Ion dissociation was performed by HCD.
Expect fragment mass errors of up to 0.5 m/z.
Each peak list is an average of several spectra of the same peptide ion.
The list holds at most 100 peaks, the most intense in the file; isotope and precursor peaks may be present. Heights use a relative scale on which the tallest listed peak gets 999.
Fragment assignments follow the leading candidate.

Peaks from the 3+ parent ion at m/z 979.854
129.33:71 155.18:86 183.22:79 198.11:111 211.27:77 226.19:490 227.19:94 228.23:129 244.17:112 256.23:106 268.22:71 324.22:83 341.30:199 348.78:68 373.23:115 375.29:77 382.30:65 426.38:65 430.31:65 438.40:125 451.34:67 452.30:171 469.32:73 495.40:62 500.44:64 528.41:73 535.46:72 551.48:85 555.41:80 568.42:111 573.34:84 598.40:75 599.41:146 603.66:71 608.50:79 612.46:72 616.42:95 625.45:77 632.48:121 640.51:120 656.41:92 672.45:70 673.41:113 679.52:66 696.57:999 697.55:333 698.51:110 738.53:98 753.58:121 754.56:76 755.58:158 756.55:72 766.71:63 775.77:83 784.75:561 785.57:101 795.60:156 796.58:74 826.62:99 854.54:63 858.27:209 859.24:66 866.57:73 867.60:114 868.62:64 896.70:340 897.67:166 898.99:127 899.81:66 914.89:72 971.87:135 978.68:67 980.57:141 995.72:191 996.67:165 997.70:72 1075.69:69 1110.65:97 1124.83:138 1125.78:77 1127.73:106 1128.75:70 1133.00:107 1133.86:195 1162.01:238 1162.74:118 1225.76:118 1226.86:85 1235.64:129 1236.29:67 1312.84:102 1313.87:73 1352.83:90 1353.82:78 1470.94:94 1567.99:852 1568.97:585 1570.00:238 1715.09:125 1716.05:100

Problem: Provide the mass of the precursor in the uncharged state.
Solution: 2936.540 Da [(m/z − 1.00728) × 3].

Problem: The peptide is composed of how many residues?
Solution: A total of 27 residues.

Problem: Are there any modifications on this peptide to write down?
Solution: No, nothing to report.

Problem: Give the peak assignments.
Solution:
696.57: y6
348.78: y6^2+
795.60: y7 +V
896.70: y8 +T
995.72: y9 +V
1124.83: y10 +E
1225.76: y11 +T
1312.84: y12 +S
1470.94: y14 +GT
1567.99: y15 +P
784.75: y15^2+
1715.09: y16 +F
858.27: y16^2+
914.89: y17^2+ +L
971.87: y18^2+ +N
1162.01: y22^2+
1235.64: y23^2+ +F
244.17: b2 +QD
341.30: b3 +P
469.32: b4 +Q
616.42: b5 +F
673.41: b6 +G
1110.65: b10
129.33: y1-H2O
679.52: y6-NH3
775.77: y15-H2O^2+
1075.69: y20-H2O^2+
226.19: b2-H2O
324.22: b3-NH3
451.34: b4-H2O
452.30: b4-NH3
598.40: b5-H2O
656.41: b6-NH3
1352.83: b12-H2O
599.41: y5 or b5-NH3
697.55: y6 13C
796.58: y7 13C
897.67: y8 13C
1125.78: y10 13C
1226.86: y11 13C
1313.87: y12 13C
1568.97: y15 13C
1716.05: y16 13C

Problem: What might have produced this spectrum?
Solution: QDPQFGPLINLFPGTSTEVTVPQRPAK
Probability correct: 99%
Lower-ranked matches: none